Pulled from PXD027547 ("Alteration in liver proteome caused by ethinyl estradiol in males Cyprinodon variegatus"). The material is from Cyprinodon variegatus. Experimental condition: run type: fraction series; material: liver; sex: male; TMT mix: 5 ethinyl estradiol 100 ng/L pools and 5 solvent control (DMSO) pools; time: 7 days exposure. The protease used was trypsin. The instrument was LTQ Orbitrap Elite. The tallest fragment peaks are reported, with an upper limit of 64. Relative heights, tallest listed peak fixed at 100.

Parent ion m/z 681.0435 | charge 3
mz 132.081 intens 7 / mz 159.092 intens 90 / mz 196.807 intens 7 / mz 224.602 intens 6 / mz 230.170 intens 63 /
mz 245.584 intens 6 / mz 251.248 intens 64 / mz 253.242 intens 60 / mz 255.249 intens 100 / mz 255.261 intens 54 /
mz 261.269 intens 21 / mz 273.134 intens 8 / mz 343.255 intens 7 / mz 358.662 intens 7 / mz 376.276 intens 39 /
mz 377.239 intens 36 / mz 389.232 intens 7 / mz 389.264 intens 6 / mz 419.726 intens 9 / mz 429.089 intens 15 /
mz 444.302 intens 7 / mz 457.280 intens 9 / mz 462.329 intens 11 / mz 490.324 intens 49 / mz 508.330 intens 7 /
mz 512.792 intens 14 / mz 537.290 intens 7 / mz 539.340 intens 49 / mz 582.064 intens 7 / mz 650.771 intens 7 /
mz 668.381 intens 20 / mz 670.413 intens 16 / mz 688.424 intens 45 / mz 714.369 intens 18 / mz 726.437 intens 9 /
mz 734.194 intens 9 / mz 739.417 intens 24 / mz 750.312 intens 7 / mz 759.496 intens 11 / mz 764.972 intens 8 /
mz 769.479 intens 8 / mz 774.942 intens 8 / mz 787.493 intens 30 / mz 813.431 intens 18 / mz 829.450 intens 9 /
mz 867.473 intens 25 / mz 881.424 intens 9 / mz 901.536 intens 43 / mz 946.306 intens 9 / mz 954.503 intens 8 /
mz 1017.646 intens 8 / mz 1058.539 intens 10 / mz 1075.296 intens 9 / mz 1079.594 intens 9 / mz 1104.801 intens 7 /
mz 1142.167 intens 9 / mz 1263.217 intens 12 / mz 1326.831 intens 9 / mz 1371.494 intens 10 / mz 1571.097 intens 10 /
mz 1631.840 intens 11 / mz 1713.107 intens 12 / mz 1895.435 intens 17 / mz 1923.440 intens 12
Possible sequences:
  [TMT6plex]-FLPTVNWSGAAEYK[TMT6plex]: 99%
Chemical formula: C91[13C]8H147N19[15N]2O25
Calculated monoisotopic mass: 2040.1086 Da
Mass error: +0.0 ppm
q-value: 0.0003
Species: Cyprinodon variegatus
Observed mass: 2040.109 Da
Identified fragments:
y1	376.28
y2	539.34
y3	668.38
y4	739.42
y6	867.47
y7	954.50
b1	377.24
b2	490.32
b4	688.42
b5	787.49
b6	901.54
b4-H2O	670.41
b5-H2O	769.48
a2	462.33
a5	759.50
Imm-W	159.09
intact tag	230.17